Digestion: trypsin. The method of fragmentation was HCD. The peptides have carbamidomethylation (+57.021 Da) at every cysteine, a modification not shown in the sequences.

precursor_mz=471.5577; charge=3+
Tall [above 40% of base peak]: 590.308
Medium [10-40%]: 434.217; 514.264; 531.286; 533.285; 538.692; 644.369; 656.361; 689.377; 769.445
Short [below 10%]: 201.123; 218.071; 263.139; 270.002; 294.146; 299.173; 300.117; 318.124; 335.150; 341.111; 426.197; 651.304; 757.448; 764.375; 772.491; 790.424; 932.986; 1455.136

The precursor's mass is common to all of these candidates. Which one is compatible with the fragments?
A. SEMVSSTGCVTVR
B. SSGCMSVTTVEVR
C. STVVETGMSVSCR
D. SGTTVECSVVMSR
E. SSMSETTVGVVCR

Choose E, SSMSETTVGVVCR. Matched b and y ion counts: 0 for A, 0 for B, 1 for C, 0 for D and 6 for E.

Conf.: very high
Peak annotations:
335.150 y2
434.217 y3
533.285 y4
590.308 y5
689.377 y6
790.424 y7
318.124 y2-NH3
201.123 int(TV)